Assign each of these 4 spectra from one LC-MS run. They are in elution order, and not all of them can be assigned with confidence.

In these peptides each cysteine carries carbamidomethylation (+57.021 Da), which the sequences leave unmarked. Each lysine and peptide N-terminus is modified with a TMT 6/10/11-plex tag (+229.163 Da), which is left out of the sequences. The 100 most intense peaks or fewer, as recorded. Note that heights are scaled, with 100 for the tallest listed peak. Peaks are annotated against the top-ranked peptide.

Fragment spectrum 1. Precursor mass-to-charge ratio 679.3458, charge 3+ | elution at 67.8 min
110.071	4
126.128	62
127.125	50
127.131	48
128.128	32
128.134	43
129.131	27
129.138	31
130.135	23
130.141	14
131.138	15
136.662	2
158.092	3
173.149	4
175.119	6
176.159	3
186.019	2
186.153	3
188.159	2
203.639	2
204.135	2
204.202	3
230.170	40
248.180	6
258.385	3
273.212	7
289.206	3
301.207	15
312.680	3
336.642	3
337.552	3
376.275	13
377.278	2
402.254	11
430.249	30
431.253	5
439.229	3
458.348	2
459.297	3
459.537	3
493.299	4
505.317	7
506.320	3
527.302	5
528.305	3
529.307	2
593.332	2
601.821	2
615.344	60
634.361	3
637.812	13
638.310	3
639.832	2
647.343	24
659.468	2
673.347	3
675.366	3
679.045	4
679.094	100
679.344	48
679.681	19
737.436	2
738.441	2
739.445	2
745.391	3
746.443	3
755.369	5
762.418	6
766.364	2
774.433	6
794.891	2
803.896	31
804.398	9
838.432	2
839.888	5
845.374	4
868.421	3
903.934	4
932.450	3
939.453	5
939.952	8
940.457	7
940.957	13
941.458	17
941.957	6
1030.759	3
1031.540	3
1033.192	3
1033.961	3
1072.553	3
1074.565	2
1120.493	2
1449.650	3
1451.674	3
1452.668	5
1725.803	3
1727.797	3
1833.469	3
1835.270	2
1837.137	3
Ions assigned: no assignments
Proposed peptides: unidentified
Observed mass: 2035.016 Da

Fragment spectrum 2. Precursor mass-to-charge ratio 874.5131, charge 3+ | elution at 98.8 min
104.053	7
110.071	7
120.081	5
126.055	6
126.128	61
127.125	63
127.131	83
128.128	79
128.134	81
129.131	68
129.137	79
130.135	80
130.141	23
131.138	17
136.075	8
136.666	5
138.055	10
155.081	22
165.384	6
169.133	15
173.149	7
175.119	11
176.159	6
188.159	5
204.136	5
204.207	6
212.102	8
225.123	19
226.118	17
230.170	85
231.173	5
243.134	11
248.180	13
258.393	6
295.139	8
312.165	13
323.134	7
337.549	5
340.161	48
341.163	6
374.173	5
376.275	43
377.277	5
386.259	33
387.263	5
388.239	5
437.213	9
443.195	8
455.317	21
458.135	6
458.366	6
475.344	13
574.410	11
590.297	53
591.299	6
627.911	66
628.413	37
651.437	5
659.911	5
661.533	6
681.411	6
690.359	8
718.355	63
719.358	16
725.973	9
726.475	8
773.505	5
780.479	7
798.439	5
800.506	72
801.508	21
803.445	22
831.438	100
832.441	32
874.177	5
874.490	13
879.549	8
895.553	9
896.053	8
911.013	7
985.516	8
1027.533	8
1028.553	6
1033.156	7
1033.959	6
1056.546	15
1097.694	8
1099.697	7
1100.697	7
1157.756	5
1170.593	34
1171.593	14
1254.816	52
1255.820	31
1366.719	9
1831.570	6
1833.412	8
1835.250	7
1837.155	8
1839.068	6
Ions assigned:
- y1+ +K, 376.275
- y2+ +V, 475.344
- y3+ +V, 574.410
- y5+ +PE, 800.506
- y6+ +K, 1157.756
- y7+ +P, 1254.816
- y7++, 627.911
- y9++ +PV, 725.973
- y13++, 895.553
- b2+ +GT, 388.239
- b4+ +SD, 590.297
- b5+ +Q, 718.355
- b6+ +L, 831.438
- b8+ +PG, 985.516
- b9+ +A, 1056.546
- b10+ +N, 1170.593
- b12+ +PV, 1366.719
- b14++ +PK, 911.013
- a5+, 690.359
- a6+, 803.445
- a9+, 1028.553
- prec+++, 874.177
- internal PG, 155.081
- internal NP, 212.102
- internal PGA, 226.118
- internal PGAN, 340.161
- internal PGANP, 437.213
- internal PK, 455.317
- internal PVPK, 651.437
- internal PKPE, 681.411
- internal PKPEV, 780.479
- internal PKPEVV, 879.549
- intact tag, 230.170
- tag reporter, 126.128
- tag reporter, 127.125
- tag reporter, 127.131
- tag reporter, 128.128
- tag reporter, 128.134
- tag reporter, 129.131
- tag reporter, 129.137
- tag reporter, 130.135
- tag reporter, 130.141
- tag reporter, 131.138
- intact tag M+1, 231.173
- internal PGAN M+1, 341.163
- y1+ M+1, 377.277
- b4+ M+1, 591.299
- y7++ M+1, 628.413
- b5+ M+1, 719.358
- y9++ M+1, 726.475
- y5+ M+1, 801.508
- b6+ M+1, 832.441
- y13++ M+1, 896.053
- b10+ M+1, 1171.593
- y7+ M+1, 1255.820
Proposed peptides: {"GTSDQLPGANPVPKPEVVK selected as M+1": "99%"}
Backbone bonds with an ion: 13 of 18
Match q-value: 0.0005
Protein: Junctional cadherin 5-associated protein (Jcad, Q5DTX6)
Species: Mus musculus
Observed mass: 2620.517 Da (M+1 peak)

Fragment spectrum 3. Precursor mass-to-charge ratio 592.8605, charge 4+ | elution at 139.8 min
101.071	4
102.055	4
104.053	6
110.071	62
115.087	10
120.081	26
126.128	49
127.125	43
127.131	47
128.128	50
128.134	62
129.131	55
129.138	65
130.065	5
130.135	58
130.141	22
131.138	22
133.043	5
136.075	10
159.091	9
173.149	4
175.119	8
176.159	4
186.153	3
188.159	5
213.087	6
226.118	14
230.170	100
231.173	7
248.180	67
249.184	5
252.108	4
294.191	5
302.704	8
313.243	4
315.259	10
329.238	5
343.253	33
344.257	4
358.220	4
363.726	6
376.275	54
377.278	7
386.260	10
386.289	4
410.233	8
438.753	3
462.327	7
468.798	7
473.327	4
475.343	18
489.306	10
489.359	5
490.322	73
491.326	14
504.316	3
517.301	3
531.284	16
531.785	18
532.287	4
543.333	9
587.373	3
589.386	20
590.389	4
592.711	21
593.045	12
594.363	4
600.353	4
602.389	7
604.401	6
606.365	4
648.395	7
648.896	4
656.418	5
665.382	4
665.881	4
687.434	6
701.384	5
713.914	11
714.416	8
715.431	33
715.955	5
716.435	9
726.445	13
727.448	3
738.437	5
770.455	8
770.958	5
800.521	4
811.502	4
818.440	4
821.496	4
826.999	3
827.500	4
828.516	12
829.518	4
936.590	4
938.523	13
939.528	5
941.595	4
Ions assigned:
- y1+ +K, 376.275
- y2+ +V, 475.343
- y3+ +N, 589.386
- y4+ +H, 726.445
- y4++, 363.726
- y6+ +PD, 938.523
- y7++ +K, 648.395
- y8++ +M, 713.914
- y9++ +L, 770.455
- y10++ +L, 826.999
- b1+ +L, 343.253
- b2+ +F, 490.322
- b3+ +P, 587.373
- b4+ +Q, 715.431
- b5+ +L, 828.516
- b6+ +L, 941.595
- b10++, 821.496
- a1+, 315.259
- a2+, 462.327
- a4+, 687.434
- a5+, 800.521
- internal PD, 213.087
- internal PQ, 226.118
- internal HN, 252.108
- internal MK, 489.306
- internal LMK, 602.389
- internal MKPD, 701.384
- imm(Q), 101.071
- imm(M), 104.053
- imm(H), 110.071
- imm(F), 120.081
- intact tag, 230.170
- tag reporter, 126.128
- tag reporter, 127.125
- tag reporter, 127.131
- tag reporter, 128.128
- tag reporter, 128.134
- tag reporter, 129.131
- tag reporter, 129.138
- tag reporter, 130.135
- tag reporter, 130.141
- tag reporter, 131.138
- intact tag M+1, 231.173
- b1+ M+1, 344.257
- y1+ M+1, 377.278
- b2+ M+1, 491.326
- y3+ M+1, 590.389
- y7++ M+1, 648.896
- y8++ M+1, 714.416
- b4+ M+1, 716.435
- y4+ M+1, 727.448
- y9++ M+1, 770.958
- y10++ M+1, 827.500
- b5+ M+1, 829.518
- y6+ M+1, 939.528
Proposed peptides: {"LFPQLLMKPDHNVK selected as M+1": "99%"}
Backbone bonds with an ion: 12 of 13
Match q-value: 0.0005
Protein: Protein FAM135A (Fam135a, Q6NS59)
Species: Mus musculus
Observed mass: 2367.413 Da (M+1 peak)

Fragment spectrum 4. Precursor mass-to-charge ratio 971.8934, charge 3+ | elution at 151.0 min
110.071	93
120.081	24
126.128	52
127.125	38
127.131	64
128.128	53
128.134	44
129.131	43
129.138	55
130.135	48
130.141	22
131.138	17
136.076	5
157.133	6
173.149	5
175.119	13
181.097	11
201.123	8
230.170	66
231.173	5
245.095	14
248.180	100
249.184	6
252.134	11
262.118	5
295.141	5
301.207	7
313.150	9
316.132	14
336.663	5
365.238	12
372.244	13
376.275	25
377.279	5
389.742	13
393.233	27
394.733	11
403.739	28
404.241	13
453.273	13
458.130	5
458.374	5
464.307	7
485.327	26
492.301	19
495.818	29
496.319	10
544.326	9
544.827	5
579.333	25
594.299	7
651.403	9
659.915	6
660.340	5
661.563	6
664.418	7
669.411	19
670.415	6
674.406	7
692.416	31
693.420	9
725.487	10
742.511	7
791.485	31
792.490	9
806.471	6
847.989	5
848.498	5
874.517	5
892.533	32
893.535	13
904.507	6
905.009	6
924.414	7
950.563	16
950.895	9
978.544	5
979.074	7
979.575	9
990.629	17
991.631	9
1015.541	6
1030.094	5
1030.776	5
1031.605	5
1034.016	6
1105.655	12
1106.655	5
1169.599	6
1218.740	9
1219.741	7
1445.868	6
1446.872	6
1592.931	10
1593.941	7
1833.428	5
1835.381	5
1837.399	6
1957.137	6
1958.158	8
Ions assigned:
- y1+ +K, 376.275
- y4+ +PLR, 742.511
- y6+ +TF, 990.629
- y6++, 495.818
- y7+ +D, 1105.655
- y8+ +I, 1218.740
- y10+ +NL, 1445.868
- y11+ +F, 1592.931
- b1+ +Y, 393.233
- b2+ +V, 492.301
- b3+ +S, 579.333
- b4+ +L, 692.416
- b5+ +V, 791.485
- b6+ +T, 892.533
- y4-NH3+, 725.487
- y7-H2O++, 544.326
- y15-CH4SO+, 1957.137
- b4-H2O+, 674.406
- b6-H2O+, 874.517
- a1+, 365.238
- a2+, 464.307
- a4+, 664.418
- internal PM[+15.9949]A, 316.132
- imm(F), 120.081
- imm(Y), 136.076
- intact tag, 230.170
- tag reporter, 126.128
- tag reporter, 127.125
- tag reporter, 127.131
- tag reporter, 128.128
- tag reporter, 128.134
- tag reporter, 129.131
- tag reporter, 129.138
- tag reporter, 130.135
- tag reporter, 130.141
- tag reporter, 131.138
- intact tag M+1, 231.173
- y1+ M+1, 377.279
- y6++ M+1, 496.319
- y7-H2O++ M+1, 544.827
- b4+ M+1, 693.420
- b5+ M+1, 792.490
- b6+ M+1, 893.535
- y6+ M+1, 991.631
- y7+ M+1, 1106.655
- y8+ M+1, 1219.741
- y10+ M+1, 1446.872
- y11+ M+1, 1593.941
Proposed peptides: {"YVSLVTPM[+15.9949]ALFNLIDTFPLRK selected as M+1": "80%", "YVSLVTP[+15.9949]MALFNLIDTFPLRK selected as M+1": "15%"}
Positional isomers that this scan does not fully resolve.
Protein: Sushi-repeat-containing protein SRPX (Srpx, Q9R0M3)
Species: Mus musculus
Observed mass: 2912.658 Da (M+1 peak)

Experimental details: The sample comes from Mus musculus. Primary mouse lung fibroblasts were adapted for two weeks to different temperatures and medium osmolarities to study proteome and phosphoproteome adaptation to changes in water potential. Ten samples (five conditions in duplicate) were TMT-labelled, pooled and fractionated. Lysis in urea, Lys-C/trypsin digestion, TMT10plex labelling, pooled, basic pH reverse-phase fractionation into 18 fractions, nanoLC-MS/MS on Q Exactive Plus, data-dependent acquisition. The sample: material: primary lung fibroblasts; tmt channels: control, hypoosmotic, hyperosmotic, low temperature, high temperature (duplicates) mixed in one run. The proteins underwent trypsin digestion. Fragment ions were generated by HCD.